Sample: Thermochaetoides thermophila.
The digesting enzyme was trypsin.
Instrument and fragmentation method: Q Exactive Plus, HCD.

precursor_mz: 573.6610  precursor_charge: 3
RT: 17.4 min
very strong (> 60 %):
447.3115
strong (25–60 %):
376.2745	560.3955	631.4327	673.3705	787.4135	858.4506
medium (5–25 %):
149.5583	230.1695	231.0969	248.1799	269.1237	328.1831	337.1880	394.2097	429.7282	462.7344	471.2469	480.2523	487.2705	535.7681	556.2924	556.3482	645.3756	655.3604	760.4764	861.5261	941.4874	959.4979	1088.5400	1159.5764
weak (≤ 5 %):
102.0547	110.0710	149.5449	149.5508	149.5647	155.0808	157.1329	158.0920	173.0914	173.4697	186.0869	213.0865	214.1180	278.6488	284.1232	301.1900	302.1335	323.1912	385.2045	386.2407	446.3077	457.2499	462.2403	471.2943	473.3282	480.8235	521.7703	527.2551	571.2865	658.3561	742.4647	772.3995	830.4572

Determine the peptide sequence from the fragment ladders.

Precursor m/z 573.6610, charge 3+, neutral mass 1717.961 Da.

From a start of water plus a proton (19.018), the y ions read from the C-terminal end:
y1 376.2745: +357.2567 = K(+229.16)
y2 447.3115: +71.0370 = A
y3 560.3955: +113.0840 = L/I
y4 631.4327: +71.0372 = A
y5 760.4764: +129.0437 = E
y6 861.5261: +101.0497 = T
Subtract the last y ion from the whole peptide (MH+): 857.44 = a gap that this step does not resolve

For the b series, read from the N-terminus and start from a proton (1.007):
b2 487.2705: +486.2632 = a mass that would fit A + W, or C(+57.02) + P, or E + Q, after taking off the terminal +229.16
b4 673.3705: +186.1000 = a mass that would fit S + V
b5 787.4135: +114.0430 = N
b6 858.4506: +71.0371 = A
b7 959.4979: +101.0473 = T
b8 1088.5400: +129.0421 = E
b9 1159.5764: +71.0364 = A
Mass difference, last b ion to MH+ minus H2O: 541.38 = a gap that this step does not resolve

Together the steps give [gap 486.2632][gap 186.1000]NATEALAK(+229.16), with each open stretch written as its mass. Each L may be isoleucine.

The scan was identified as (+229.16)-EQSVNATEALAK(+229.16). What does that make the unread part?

486.2632 = (+229.16)-EQ (calculated 486.264)
186.1000 = SV (calculated 186.100)
Whole peptide: calculated 1717.962 Da, measured 1717.961.

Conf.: 99%
Assignments: {"y2+": 447.3115, "y1+": 376.2745, "b4+": 673.3705, "y3+": 560.3955, "y4+": 631.4327, "b5+": 787.4135, "b6+": 858.4506, "y5+": 760.4764, "intact tag": 230.1695, "b7-H2O+": 941.4874, "b9+": 1159.5764, "b3-H2O+": 556.2924, "b2+": 487.2705, "b8+": 1088.5400, "b7+": 959.4979, "int. TE": 231.0969, "y6+": 861.5261, "a4+": 645.3756, "b4-H2O+": 655.3604, "int. ATE": 302.1335, "immonium E": 102.0547, "int. TE-H2O": 213.0865, "int. NA": 186.0869, "int. AT-H2O": 155.0808, "y5-H2O+": 742.4647, "a6+": 830.4572, "int. EALA": 385.2045, "int. AT": 173.0914, "int. ATE-H2O": 284.1232, "int. NA-CO": 158.0920, "int. VN": 214.1180}